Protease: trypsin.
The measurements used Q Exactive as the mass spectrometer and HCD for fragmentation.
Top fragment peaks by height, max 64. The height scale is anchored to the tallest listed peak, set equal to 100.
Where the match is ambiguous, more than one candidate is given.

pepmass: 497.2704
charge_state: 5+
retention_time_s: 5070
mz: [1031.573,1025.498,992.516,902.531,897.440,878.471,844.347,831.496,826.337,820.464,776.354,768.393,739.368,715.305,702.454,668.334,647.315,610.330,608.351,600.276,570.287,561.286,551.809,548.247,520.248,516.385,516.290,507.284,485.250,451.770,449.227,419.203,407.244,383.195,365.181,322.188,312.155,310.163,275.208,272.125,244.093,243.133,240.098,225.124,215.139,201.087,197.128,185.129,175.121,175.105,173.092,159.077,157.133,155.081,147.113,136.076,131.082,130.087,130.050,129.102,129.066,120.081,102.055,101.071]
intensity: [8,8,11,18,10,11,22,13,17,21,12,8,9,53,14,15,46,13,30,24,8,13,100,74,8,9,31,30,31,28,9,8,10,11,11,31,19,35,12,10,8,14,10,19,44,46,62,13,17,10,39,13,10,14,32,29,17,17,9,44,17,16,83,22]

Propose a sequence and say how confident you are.
ELSAERPLNEQIAEAEADKIKK [confident, 99%]

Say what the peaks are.
101.071,imm. Q
102.055,a1
129.102,y1-H2O
130.087,y1-NH3
131.082,internal-SA-CO
147.113,y1
157.133,internal-IA-CO
159.077,internal-SA
173.092,internal-AE-CO
185.129,internal-IA
201.087,internal-AE
215.139,a2
225.124,b2-H2O
243.133,b2
244.093,internal-NE
272.125,internal-AEA
275.208,y2
312.155,b3-H2O
383.195,b4-H2O
407.244,y7-H2O++
451.770,y8++
507.284,y9-H2O++
516.290,y9++
516.385,y4
551.809,y10++
561.286,b10-H2O++
570.287,b10++
608.351,y11++
668.334,b6-H2O
702.454,y6
831.496,y7
878.471,b8-H2O
902.531,y8
992.516,b9-H2O
1031.573,y9

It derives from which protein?
Secretogranin-3 (Scg3, P47867), residues 38 to 59.

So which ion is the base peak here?
For m/z 551.809, the assignment is y10++: the last 10 residues (AEAEADKIKK), charge 2+.